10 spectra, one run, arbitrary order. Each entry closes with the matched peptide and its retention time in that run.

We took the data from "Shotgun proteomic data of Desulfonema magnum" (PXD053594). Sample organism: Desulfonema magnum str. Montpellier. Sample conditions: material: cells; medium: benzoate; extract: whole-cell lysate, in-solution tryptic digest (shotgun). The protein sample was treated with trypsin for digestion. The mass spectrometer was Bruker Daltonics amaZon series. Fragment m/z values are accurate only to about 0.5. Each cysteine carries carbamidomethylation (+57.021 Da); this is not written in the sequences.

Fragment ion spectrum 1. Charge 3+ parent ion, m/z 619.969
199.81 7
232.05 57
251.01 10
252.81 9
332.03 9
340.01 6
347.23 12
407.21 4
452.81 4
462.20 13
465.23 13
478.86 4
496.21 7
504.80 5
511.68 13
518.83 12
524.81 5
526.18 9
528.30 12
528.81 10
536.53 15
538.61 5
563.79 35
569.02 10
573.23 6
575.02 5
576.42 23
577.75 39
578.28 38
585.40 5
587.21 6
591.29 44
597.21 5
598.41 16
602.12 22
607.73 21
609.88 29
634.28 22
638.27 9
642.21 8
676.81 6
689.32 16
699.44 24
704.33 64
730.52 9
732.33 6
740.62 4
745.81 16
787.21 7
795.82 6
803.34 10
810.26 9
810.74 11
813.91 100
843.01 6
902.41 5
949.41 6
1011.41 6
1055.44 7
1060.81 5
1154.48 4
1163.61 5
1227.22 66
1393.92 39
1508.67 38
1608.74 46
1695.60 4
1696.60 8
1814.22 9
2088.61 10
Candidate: YSVDHKPEVVIEDDGR
Confidence: 0.99
Fragment assignments:
- y2, 232.05
- y3, 347.23
- y4, 462.20
- y5, 591.29
- y6, 704.33
- y7, 803.34
- y8, 902.41
- y12, 1393.92
- y13, 1508.67
- b2, 251.01
- b4, 465.23
- b5, 602.12
- b6, 730.52
- b8²⁺, 478.86
- b9, 1055.44
- b9²⁺, 528.30
- b10, 1154.48
- b10²⁺, 577.75
- b11²⁺, 634.28
- b13³⁺, 504.80
- b14²⁺, 813.91
- y5-H2O, 573.23
- y13-H2O²⁺, 745.81
- b3-H2O, 332.03
- b7-NH3, 810.26
- b10-H2O²⁺, 569.02
- b14-H2O, 1608.74
Retention time: 57.5 min

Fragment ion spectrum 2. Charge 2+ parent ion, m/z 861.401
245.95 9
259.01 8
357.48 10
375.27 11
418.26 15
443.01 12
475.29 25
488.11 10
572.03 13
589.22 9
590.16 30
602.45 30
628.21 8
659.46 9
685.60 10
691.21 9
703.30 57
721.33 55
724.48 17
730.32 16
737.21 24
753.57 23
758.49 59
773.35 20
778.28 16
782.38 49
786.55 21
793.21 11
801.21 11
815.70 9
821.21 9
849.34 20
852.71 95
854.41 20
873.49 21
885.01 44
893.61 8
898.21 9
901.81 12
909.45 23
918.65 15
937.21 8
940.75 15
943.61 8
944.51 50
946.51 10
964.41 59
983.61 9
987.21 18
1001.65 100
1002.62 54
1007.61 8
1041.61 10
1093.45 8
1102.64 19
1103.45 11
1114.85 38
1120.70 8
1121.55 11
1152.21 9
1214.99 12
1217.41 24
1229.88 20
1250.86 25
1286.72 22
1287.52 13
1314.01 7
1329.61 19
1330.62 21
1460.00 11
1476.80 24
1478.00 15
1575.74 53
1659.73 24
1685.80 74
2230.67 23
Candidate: GTGGYGDIGADGVNLEVK
Confidence: 0.99
Fragment assignments:
- y3, 375.27
- y5, 602.45
- y7, 758.49
- y8, 873.49
- y9, 944.51
- y10, 1001.65
- y11, 1114.85
- y13, 1286.72
- y16²⁺, 782.38
- b8, 721.33
- b9, 778.28
- b10, 849.34
- b11, 964.41
- b13, 1120.70
- b16, 1476.80
- b17, 1575.74
- y10-H2O, 983.61
- b5-H2O, 418.26
- b6-H2O, 475.29
- b7-H2O, 590.16
- b8-H2O, 703.30
- b11-H2O, 946.51
- b15-H2O, 1329.61
- b15-NH3, 1330.62
- precursor-H2O²⁺, 852.71
- y10 13C, 1002.62
- b16 13C, 1478.00
Retention time: 102.0 min

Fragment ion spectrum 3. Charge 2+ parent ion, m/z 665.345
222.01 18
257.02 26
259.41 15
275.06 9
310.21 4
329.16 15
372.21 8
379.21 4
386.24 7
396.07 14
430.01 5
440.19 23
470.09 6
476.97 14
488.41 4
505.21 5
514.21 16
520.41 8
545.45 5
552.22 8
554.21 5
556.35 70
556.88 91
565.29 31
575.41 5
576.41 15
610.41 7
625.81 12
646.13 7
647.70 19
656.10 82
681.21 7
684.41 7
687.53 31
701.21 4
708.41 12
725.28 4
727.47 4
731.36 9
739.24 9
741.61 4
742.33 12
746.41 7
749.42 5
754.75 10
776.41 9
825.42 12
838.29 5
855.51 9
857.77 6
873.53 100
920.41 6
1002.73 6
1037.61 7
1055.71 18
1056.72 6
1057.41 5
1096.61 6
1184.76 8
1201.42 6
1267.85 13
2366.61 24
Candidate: AEQKPLSATEQK
Confidence: 0.99
Fragment assignments:
- y2, 275.06
- y4, 505.21
- y5, 576.41
- y7, 776.41
- y8, 873.53
- y10²⁺, 565.29
- b3, 329.16
- b5, 554.21
- b7, 754.75
- b8, 825.42
- b10, 1055.71
- y2-H2O, 257.02
- y3-H2O, 386.24
- y4-NH3, 488.41
- y8-H2O, 855.51
- y10-H2O²⁺, 556.35
- b4-NH3, 440.19
- b10-H2O, 1037.61
- precursor-H2O²⁺, 656.10
- b10 13C, 1056.72
Retention time: 21.0 min

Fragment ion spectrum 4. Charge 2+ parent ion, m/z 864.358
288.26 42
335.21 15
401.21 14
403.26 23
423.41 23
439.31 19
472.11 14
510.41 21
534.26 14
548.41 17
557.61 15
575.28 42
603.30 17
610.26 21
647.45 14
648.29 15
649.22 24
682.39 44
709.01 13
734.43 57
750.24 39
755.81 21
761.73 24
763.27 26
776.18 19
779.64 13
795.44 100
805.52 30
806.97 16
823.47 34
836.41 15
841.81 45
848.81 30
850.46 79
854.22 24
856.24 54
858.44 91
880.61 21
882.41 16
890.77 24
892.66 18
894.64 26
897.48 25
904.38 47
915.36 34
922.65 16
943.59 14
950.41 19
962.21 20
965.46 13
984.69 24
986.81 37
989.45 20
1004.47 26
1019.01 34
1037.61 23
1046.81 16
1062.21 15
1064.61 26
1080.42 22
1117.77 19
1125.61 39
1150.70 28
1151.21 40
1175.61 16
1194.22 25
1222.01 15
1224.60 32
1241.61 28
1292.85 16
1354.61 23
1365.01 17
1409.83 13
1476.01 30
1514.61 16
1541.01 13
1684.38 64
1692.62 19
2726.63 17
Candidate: MGADLDCAVFNMDIR
Confidence: 0.99
Fragment assignments:
- y2, 288.26
- y3, 403.26
- y4, 534.26
- y5, 648.29
- y6, 795.44
- y7, 894.64
- y8, 965.46
- y9, 1125.61
- b6, 603.30
- b7, 763.27
- b10, 1080.42
- b9-H2O, 915.36
- a6, 575.28
- precursor-NH3²⁺, 856.24
Retention time: 136.6 min

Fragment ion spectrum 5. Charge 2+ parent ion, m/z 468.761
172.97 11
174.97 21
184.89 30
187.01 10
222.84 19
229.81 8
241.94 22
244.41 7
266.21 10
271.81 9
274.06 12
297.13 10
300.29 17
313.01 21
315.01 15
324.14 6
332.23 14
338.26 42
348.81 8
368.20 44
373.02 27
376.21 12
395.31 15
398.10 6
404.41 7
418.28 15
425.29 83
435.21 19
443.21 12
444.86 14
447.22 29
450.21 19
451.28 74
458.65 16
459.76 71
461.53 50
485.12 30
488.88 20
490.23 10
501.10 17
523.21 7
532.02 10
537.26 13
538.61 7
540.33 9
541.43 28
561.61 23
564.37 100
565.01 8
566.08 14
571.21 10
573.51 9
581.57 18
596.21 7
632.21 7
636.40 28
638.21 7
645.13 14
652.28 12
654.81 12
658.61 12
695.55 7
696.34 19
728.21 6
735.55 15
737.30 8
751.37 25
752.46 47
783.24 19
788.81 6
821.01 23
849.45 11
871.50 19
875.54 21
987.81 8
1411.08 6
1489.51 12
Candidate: SPGMLLYR
Confidence: 0.99
Fragment assignments:
- y1, 174.97
- y2, 338.26
- y3, 451.28
- y4, 564.37
- y5, 695.55
- y6, 752.46
- y7, 849.45
- y7²⁺, 425.29
- b2, 184.89
- b3, 241.94
- b4, 373.02
- precursor-H2O²⁺, 459.76
Retention time: 72.3 min

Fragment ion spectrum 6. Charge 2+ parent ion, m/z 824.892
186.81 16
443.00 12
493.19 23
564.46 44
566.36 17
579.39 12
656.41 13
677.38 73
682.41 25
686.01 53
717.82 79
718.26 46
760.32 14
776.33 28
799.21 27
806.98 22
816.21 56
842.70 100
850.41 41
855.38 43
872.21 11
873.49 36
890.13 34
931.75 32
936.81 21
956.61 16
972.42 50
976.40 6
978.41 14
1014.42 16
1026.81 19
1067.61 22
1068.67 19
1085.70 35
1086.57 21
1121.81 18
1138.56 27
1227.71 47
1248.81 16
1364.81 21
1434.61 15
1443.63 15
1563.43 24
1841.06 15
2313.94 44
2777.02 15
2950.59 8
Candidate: DVADGTNSLVIAACSR
Confidence: 0.99
Fragment assignments:
- y4, 493.19
- y5, 564.46
- y6, 677.38
- y7, 776.33
- y9, 976.40
- y12, 1248.81
- y13²⁺, 682.41
- y14, 1434.61
- y14²⁺, 717.82
- b8, 760.32
- b9, 873.49
- b10, 972.42
- b11, 1085.70
- b13, 1227.71
- b7-NH3, 656.41
- b9-H2O, 855.38
- b11-H2O, 1067.61
- b12-H2O, 1138.56
- precursor-H2O²⁺, 816.21
- b11 13C, 1086.57
Retention time: 97.9 min

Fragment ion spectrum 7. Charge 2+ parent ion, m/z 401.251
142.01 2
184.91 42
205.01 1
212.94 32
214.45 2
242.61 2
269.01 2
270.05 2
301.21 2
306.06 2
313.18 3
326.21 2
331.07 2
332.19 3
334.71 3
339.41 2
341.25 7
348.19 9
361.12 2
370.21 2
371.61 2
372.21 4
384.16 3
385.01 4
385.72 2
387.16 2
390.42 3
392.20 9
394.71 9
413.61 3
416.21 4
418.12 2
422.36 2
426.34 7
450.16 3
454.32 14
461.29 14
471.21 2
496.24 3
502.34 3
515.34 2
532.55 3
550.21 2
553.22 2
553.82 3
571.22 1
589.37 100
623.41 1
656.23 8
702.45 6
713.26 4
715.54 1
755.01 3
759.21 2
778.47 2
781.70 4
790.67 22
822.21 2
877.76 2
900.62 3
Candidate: VLGAISNK
Confidence: 0.99
Fragment assignments:
- y3, 348.19
- y4, 461.29
- y6, 589.37
- y7, 702.45
- b3, 270.05
- b4, 341.25
- b5, 454.32
- a5, 426.34
- precursor-H2O²⁺, 392.20
Retention time: 32.9 min

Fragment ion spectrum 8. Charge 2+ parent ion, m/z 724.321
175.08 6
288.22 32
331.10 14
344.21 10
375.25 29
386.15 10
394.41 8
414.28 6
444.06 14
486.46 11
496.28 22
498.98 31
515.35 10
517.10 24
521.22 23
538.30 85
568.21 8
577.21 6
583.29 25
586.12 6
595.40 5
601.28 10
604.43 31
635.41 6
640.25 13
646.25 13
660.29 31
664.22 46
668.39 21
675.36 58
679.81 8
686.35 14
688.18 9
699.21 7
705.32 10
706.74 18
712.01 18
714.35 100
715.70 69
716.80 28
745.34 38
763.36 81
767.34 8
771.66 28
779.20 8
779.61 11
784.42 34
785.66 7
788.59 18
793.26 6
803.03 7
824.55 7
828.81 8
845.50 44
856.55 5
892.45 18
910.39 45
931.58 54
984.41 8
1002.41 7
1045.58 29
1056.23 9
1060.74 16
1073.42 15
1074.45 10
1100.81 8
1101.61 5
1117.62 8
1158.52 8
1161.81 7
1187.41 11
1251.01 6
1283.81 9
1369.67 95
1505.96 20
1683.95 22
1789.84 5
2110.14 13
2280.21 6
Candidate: AGSDADFVFYNNK
Confidence: 0.99
Fragment assignments:
- y3, 375.25
- y4, 538.30
- y6, 784.42
- y7, 931.58
- y9, 1117.62
- y11²⁺, 660.29
- b4, 331.10
- b6, 517.10
- b7, 664.22
- b8, 763.36
- b9, 910.39
- b10, 1073.42
- b11, 1187.41
- y4-NH3, 521.22
- y5-NH3, 668.39
- y6-NH3, 767.34
- y12-H2O²⁺, 679.81
- b7-H2O, 646.25
- b8-H2O, 745.34
- b9-H2O, 892.45
- precursor-H2O²⁺, 715.70
- b10 13C, 1074.45
Retention time: 88.7 min

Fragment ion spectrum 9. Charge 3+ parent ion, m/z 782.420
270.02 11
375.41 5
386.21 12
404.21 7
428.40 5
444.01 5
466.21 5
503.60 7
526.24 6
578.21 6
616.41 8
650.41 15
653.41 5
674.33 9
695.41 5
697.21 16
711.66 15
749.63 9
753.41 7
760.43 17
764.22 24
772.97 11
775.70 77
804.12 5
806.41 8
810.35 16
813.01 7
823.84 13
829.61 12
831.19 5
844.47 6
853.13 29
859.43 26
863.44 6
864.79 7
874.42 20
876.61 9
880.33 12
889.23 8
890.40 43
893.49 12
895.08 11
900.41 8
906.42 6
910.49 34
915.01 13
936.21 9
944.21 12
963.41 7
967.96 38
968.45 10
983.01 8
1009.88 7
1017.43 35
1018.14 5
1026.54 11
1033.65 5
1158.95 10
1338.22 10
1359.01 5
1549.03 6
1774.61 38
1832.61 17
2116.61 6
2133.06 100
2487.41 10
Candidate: VLVVDNSLLNCIDPVREDFK
Confidence: 0.99
Fragment assignments:
- y4²⁺, 270.02
- y7, 890.40
- y8²⁺, 503.60
- y11²⁺, 697.21
- y12²⁺, 753.41
- y13²⁺, 810.35
- y15²⁺, 910.49
- y16²⁺, 967.96
- y17²⁺, 1017.43
- y18, 2133.06
- y18³⁺, 711.66
- y19³⁺, 749.63
- b5, 526.24
- b18²⁺, 1026.54
- y14-H2O²⁺, 844.47
Retention time: 149.0 min

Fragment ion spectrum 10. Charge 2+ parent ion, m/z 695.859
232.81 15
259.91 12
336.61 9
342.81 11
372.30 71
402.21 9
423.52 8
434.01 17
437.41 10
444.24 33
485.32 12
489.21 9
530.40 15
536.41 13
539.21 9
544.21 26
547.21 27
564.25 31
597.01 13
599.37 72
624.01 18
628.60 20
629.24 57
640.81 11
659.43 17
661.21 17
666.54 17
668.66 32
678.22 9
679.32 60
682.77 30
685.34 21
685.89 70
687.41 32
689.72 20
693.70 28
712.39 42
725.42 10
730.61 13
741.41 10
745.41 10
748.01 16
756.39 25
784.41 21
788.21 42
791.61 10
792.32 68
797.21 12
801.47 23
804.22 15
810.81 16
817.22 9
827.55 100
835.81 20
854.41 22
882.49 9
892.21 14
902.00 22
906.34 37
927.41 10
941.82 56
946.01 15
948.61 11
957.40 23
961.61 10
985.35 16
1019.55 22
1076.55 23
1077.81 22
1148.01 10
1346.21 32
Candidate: GMDFIDINLGPAK
Confidence: 0.99
Fragment assignments:
- y4, 372.30
- y5, 485.32
- y6, 599.37
- y7, 712.39
- y8, 827.55
- b5, 564.25
- b6, 679.32
- b7, 792.32
- b8, 906.34
- b9, 1019.55
- b10, 1076.55
- b6-H2O, 661.21
- a5, 536.41
Retention time: 137.5 min